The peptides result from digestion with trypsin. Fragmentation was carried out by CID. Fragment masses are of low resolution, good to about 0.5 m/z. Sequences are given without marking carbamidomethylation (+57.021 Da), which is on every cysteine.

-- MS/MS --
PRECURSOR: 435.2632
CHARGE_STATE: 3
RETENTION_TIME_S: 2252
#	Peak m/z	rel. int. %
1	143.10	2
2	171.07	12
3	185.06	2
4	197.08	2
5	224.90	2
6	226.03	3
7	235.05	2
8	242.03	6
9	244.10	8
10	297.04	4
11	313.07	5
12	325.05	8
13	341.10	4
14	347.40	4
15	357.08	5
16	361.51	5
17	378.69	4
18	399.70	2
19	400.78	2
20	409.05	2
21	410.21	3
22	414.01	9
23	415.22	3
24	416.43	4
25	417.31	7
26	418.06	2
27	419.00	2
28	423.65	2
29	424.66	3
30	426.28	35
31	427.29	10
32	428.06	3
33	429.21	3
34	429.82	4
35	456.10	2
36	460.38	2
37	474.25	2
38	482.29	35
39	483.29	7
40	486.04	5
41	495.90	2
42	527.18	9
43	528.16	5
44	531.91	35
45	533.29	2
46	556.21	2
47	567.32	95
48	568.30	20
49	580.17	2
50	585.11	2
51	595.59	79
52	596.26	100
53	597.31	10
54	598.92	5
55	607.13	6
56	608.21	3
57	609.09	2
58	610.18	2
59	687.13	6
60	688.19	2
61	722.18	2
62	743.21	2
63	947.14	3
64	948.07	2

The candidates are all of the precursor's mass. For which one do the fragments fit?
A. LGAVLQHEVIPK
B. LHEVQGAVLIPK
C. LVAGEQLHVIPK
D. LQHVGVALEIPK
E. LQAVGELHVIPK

Result: A, LGAVLQHEVIPK.

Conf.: high
Fragment matches:
| m/z | ion |
|---|---|
| 244.10 | y2 |
| 357.08 | y3 |
| 482.29 | y8²⁺ |
| 531.91 | y9²⁺ |
| 567.32 | y10²⁺ |
| 596.26 | y11²⁺ |
| 171.07 | b2 |
| 242.03 | b3 |
| 341.10 | b4 |
| 424.66 | b8²⁺ |